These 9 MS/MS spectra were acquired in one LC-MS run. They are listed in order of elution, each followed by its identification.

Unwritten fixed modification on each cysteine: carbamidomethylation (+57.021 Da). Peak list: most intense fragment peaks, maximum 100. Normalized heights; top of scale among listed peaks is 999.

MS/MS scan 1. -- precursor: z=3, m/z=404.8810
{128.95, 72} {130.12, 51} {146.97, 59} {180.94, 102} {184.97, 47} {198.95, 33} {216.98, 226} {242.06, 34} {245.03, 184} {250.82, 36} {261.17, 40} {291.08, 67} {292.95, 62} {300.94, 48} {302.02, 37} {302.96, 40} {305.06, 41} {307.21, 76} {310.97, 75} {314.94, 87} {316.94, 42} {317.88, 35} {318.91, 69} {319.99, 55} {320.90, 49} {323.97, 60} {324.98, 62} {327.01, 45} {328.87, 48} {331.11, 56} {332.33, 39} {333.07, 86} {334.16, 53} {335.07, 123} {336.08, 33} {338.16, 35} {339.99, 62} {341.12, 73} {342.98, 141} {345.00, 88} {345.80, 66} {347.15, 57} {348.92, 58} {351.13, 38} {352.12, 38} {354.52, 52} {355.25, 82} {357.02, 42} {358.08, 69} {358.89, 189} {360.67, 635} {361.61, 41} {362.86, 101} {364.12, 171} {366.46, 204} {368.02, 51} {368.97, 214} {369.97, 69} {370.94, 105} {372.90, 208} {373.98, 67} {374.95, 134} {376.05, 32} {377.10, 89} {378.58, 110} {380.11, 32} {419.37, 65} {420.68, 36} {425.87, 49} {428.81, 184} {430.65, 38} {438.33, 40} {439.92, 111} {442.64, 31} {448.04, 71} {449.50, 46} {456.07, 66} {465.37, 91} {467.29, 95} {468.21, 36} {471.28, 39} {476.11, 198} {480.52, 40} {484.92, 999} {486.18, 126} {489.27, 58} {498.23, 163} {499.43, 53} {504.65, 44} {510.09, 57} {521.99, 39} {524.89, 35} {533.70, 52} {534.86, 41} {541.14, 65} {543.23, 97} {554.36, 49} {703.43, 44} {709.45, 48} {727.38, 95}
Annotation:
* 335.07 = y3
* 498.23 = y4
* 727.38 = y6
* 364.12 = y6++
* 484.92 = y8++
* 245.03 = b2
* 358.08 = b3
* 486.18 = b4
* 439.92 = b7++
* 360.67 = y9-H2O+++
* 216.98 = a2
* 499.43 = y4 13C
Candidate: DELKTKYGMK [99%]
Molecular formula: C53H89N13O17S; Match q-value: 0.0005

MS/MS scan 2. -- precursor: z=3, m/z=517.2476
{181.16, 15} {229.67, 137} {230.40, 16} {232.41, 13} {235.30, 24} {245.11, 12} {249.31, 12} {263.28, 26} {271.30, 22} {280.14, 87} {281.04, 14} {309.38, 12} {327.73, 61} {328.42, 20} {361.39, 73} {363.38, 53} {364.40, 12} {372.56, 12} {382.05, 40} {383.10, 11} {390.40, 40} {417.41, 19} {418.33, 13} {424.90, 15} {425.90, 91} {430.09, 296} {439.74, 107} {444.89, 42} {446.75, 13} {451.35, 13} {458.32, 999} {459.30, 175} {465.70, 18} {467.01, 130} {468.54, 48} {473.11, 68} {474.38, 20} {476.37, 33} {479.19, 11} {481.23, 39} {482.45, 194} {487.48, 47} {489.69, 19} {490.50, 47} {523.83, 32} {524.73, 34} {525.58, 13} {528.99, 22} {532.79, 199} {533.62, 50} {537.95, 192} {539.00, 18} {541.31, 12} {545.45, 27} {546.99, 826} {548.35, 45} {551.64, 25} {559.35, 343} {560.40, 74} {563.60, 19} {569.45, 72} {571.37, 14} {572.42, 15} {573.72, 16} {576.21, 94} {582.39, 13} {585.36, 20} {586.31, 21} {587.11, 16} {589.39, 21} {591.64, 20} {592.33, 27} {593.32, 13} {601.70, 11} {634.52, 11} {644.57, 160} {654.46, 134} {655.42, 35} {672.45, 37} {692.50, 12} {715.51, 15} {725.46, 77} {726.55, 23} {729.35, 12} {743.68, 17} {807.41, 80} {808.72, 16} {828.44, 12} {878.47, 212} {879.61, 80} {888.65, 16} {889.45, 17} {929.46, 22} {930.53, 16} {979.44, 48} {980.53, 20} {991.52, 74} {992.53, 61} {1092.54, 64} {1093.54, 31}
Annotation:
* 361.39 = y3
* 458.32 = y4
* 229.67 = y4++
* 559.35 = y5
* 280.14 = y5++
* 672.45 = y6
* 807.41 = b6
* 878.47 = b7
* 439.74 = b7++
* 991.52 = b8
* 1092.54 = b9
* 546.99 = b9++
* 654.46 = y6-H2O
* 725.46 = y7-H2O
* 644.57 = y11-H2O++
* 537.95 = b9-H2O++
* 459.30 = y4 13C
* 560.40 = y5 13C
* 726.55 = y7-H2O 13C
* 879.61 = b7 13C
* 1093.54 = b9 13C
Candidate: DEHYVYALTPGRE [99%]
Molecular formula: C69H100N18O23; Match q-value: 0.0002

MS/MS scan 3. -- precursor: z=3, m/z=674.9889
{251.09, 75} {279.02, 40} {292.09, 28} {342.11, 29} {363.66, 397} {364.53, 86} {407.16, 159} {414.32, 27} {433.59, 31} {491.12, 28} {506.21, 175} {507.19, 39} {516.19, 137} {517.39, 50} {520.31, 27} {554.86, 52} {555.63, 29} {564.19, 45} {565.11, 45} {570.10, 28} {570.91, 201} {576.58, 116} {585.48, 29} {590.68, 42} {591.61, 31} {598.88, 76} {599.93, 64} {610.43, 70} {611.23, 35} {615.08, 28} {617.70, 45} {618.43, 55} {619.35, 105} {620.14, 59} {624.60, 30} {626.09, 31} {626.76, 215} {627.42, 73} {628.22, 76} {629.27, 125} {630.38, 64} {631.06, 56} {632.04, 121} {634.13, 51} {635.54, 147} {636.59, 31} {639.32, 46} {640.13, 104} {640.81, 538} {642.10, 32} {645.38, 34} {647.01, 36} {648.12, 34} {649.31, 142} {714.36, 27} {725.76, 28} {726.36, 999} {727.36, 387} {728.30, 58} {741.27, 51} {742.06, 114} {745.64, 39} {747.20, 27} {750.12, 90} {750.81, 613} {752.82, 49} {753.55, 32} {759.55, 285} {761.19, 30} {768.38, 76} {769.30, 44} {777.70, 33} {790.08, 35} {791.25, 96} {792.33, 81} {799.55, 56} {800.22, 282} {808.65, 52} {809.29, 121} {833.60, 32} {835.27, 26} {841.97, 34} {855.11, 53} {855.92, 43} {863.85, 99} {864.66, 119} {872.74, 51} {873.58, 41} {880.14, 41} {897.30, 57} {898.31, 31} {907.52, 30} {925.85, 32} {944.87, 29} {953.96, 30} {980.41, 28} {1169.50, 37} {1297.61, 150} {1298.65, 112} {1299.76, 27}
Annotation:
* 342.11 = y2
* 516.19 = y4
* 629.27 = y5
* 726.36 = y6
* 363.66 = y6++
* 759.55 = y13++
* 279.02 = b2
* 407.16 = b3
* 506.21 = b4
* 768.38 = b6
* 897.30 = b7
* 598.88 = b10++
* 1297.61 = b11
* 649.31 = b11++
* 619.35 = y11-H2O++
* 251.09 = a2
* 750.81 = y13-NH3++ or y13-H2O++
* 809.29 = y14++ or y7-H2O
* 507.19 = b4 13C
* 630.38 = y5 13C
* 727.36 = y6 13C
* 769.30 = b6 13C
* 898.31 = b7 13C
* 1298.65 = b11 13C
Candidate: DYQVYVEKNGTPISSWH [99%]
Molecular formula: C92H131N23O29; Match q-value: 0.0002

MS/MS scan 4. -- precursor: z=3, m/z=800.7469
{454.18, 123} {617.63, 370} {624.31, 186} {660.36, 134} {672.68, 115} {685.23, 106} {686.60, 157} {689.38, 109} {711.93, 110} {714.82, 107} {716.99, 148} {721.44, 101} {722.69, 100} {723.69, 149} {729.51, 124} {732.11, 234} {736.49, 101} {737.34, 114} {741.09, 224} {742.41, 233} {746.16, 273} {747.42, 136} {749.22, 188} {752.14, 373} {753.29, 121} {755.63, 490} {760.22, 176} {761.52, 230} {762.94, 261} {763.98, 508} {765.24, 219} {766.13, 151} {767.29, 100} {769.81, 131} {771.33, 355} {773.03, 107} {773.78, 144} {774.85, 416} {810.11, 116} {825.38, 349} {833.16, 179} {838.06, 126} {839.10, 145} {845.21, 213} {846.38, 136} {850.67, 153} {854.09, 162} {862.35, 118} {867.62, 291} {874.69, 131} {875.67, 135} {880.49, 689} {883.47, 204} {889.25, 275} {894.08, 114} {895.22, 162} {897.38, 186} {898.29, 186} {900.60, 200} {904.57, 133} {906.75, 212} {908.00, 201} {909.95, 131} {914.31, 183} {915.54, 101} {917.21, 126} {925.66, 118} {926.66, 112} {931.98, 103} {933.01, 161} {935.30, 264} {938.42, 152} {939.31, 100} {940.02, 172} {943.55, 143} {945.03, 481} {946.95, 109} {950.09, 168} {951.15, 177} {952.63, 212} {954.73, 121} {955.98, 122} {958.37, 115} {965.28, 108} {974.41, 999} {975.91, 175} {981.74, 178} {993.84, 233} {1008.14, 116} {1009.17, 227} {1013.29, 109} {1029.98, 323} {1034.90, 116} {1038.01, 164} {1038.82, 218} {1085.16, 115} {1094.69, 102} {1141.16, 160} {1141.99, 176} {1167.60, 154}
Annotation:
* 617.63 = y12++
* 732.11 = y14++
* 825.38 = y15++
* 889.25 = y16++
* 974.41 = y18++
* 1038.01 = y19++
* 1094.69 = y20++
* 454.18 = b4
* 624.31 = b6
* 938.42 = b8
* 1167.60 = b10
* 952.63 = b18++
* 1141.16 = b21++
* 939.31 = b8 13C
Candidate: DPLQGIQWKTPQGGDGPKYTLT [99%]
Molecular formula: C108H166N28O34; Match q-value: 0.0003

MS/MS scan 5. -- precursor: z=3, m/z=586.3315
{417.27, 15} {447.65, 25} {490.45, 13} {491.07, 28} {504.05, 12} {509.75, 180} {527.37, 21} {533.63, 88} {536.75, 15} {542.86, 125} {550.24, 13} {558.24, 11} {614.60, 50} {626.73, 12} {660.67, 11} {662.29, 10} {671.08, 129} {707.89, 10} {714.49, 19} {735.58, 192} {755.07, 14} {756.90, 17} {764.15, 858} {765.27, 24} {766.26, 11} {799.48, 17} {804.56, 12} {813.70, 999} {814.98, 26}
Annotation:
* 671.08 = b12++
* 447.65 = b12+++
* 735.58 = b13++
* 764.15 = b14++
* 509.75 = b14+++
* 813.70 = b15++
* 542.86 = b15+++
Candidate: DKVSTRGIEQLLEGVL [90%]
Molecular formula: C76H133N21O26; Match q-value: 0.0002

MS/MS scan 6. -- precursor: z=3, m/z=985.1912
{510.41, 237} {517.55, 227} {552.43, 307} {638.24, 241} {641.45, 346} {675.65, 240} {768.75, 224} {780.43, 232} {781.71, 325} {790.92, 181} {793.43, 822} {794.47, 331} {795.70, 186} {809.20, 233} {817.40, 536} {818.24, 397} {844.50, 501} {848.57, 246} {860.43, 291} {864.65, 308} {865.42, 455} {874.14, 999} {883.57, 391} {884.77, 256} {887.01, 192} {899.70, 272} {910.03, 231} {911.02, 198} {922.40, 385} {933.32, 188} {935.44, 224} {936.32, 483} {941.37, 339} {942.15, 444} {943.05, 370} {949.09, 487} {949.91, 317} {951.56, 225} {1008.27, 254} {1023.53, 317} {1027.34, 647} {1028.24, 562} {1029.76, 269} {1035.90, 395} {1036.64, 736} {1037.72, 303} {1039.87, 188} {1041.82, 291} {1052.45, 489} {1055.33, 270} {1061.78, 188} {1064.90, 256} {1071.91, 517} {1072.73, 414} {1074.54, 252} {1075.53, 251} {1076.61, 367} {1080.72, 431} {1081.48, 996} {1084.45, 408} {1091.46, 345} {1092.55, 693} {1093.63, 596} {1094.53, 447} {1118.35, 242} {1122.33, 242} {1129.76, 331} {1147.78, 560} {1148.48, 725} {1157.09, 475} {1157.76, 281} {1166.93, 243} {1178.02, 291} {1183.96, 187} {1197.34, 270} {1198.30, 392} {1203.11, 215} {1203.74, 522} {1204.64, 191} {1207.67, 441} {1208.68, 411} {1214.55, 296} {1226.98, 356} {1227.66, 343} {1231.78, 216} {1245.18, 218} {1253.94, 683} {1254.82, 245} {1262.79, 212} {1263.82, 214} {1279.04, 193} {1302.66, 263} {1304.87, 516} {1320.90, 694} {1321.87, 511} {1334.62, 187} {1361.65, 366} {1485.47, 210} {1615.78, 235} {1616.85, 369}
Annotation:
* 793.43 = y7
* 1147.78 = y10
* 817.40 = y15++
* 874.14 = y16++
* 1035.90 = y19++
* 1157.09 = y21++
* 641.45 = b6
* 883.57 = b8
* 1207.67 = b11
* 1320.90 = b12
* 1081.48 = b20++
* 1129.76 = b21++
* 1203.11 = b22++
* 1253.94 = b23++
* 1361.65 = b25++
* 794.47 = y7 13C
* 1208.68 = b11 13C
* 1321.87 = b12 13C
Candidate: DIISLVQNPNILPSSTNPTRPFTTNTL [99%]
Molecular formula: C130H213N35O43; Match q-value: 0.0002

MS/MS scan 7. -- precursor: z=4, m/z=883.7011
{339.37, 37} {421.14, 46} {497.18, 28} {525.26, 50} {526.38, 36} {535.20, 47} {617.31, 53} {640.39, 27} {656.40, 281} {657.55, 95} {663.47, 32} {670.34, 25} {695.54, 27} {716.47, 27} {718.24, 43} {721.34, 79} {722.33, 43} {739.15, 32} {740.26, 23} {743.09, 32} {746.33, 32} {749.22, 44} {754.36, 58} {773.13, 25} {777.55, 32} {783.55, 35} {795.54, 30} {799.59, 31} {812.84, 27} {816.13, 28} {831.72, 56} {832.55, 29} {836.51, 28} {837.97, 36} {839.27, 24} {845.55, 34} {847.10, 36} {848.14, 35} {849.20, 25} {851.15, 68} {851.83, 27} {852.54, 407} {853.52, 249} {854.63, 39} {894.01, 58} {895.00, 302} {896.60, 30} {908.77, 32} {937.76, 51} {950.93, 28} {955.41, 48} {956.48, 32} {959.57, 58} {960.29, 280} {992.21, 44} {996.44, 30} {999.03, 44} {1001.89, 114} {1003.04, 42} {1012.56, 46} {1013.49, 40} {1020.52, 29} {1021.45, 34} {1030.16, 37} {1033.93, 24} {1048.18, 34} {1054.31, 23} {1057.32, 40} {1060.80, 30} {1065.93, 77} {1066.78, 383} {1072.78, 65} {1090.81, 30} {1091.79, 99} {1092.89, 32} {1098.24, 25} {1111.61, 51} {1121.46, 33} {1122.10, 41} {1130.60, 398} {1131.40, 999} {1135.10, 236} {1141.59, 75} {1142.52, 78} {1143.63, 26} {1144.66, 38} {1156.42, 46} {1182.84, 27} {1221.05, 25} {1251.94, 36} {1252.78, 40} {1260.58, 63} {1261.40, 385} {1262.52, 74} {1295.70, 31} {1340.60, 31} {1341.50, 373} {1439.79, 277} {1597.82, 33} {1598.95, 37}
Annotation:
* 656.40 = y6
* 852.54 = y8
* 1012.56 = y9
* 670.34 = b7
* 783.55 = b8
* 1111.61 = b11
* 1597.82 = b15
* 1001.89 = b18++
* 1130.60 = b20++
* 657.55 = y6 13C
* 853.52 = y8 13C
Candidate: DALAAVELKLSEEDIKYLEEPYCPVPIQGEI [90%]
Molecular formula: C159H251N35O53S; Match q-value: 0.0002

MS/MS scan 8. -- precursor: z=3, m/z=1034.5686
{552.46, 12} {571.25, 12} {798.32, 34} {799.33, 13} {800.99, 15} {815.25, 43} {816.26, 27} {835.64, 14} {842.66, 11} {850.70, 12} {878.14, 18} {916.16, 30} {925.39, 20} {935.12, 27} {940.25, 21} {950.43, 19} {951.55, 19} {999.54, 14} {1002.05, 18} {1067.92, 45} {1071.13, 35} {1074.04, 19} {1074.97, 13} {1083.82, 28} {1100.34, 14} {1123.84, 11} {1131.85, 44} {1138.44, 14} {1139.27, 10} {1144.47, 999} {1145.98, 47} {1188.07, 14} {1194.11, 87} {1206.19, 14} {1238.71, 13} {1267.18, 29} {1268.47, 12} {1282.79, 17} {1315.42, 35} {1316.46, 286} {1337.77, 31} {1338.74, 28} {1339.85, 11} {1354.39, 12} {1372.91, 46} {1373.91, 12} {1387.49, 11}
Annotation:
* 1337.77 = y12
* 935.12 = y17++
* 1144.47 = y21++
* 1194.11 = y22++
* 1267.18 = y23++
* 1372.91 = y25++
* 815.25 = b7
* 798.32 = b7-NH3
* 799.33 = b7-NH3 13C
* 816.26 = b7 13C
* 1338.74 = y12 13C
Candidate: DLENPFVPFSSGLFVDPIASKVVIERLL [90%]
Molecular formula: C146H229N33O41; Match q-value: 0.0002

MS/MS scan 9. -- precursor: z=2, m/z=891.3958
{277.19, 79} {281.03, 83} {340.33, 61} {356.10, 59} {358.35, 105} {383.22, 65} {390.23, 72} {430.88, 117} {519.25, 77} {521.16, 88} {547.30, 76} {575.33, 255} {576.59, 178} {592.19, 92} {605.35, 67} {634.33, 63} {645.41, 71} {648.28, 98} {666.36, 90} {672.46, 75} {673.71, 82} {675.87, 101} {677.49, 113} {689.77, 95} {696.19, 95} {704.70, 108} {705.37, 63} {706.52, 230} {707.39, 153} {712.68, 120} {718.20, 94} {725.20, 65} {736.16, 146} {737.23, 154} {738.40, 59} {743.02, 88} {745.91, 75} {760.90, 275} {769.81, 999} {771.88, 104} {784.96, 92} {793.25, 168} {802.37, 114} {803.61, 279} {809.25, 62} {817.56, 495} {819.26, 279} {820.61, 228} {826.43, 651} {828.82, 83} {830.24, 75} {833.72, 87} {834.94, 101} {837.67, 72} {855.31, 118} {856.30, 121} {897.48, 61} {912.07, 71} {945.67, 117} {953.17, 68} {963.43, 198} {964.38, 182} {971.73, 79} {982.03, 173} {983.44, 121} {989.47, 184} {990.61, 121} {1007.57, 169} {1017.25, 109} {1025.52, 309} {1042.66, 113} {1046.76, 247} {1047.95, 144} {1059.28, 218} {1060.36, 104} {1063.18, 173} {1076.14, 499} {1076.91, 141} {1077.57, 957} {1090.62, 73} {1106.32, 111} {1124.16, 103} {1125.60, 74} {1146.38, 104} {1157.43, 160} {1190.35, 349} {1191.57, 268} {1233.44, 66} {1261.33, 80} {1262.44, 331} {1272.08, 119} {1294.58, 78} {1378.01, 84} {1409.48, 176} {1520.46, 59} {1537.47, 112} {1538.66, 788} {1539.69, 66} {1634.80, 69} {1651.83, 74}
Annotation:
* 521.16 = y4
* 592.19 = y5
* 706.52 = y6
* 819.26 = y7
* 989.47 = y9
* 1046.76 = y10
* 1538.66 = y14
* 519.25 = b4
* 736.16 = b6
* 793.25 = b7
* 963.43 = b9
* 1076.14 = b10
* 1190.35 = b11
* 1261.33 = b12
* 1537.47 = b14
* 356.10 = y3-H2O
* 802.37 = y7-NH3
* 718.20 = b6-H2O
* 1059.28 = b10-NH3
* 1233.44 = a12
* 990.61 = y9 13C
* 1047.95 = y10 13C
* 1060.36 = b10-NH3 13C
* 1539.69 = y14 13C
Candidate: DQCDGCGGLLNAFELI [99%]
Molecular formula: C74H116N20O27S2; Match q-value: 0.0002

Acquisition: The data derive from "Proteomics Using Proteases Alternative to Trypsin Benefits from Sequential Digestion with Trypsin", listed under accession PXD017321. Origin (species): Schizosaccharomyces pombe OY26. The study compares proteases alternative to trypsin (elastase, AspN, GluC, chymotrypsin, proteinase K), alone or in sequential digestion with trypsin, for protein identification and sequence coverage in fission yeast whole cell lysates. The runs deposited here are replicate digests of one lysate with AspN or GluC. The sample: strain: oy26; material: whole cell lysate; extract: in-gel digest with AspN. Cleaved with Asp-N. The fragmentation method was CID, and the measurements were made on LTQ Orbitrap Elite. Fragments were measured at unit resolution, so match them within 0.5 m/z.